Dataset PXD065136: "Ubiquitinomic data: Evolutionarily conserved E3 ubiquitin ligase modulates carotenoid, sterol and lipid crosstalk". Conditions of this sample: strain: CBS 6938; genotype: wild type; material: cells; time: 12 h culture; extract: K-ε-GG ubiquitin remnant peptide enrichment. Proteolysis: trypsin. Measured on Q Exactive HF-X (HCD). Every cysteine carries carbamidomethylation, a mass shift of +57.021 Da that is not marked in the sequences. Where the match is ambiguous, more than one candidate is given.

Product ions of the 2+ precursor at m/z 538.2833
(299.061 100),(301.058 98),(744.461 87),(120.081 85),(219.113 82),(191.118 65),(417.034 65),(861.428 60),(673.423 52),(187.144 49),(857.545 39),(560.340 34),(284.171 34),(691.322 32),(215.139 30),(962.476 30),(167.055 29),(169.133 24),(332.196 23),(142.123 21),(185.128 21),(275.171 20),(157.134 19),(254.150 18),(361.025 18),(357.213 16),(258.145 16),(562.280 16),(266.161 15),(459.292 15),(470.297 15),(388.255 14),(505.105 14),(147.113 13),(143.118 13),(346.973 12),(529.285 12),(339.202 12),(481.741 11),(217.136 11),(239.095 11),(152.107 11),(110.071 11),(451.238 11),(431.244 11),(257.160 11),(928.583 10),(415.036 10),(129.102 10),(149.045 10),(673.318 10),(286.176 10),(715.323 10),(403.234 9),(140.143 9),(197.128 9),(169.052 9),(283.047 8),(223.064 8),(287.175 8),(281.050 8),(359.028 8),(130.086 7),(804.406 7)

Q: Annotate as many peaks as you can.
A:
147.113,y(1) +K
284.171,y(2) +H
431.244,y(3) +F
562.280,y(4) +M
691.322,y(5) +E
804.406,y(6) +I
861.428,y(7) +G
962.476,y(8) +T
481.741,y(8)++
215.139,b(2) +LT
129.102,y(1)-H2O
130.086,y(1)-NH3
266.161,y(2)-H2O
673.318,y(5)-H2O
197.128,b(2)-H2O
254.150,b(3)-H2O
187.144,a(2)
110.071,imm H
120.081,imm F

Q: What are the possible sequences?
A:
1. LTGIEMFHK [0.99]

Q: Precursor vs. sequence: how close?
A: From the calculated m/z, 538.2839, an error of -1.1 ppm follows.

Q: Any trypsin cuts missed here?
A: None.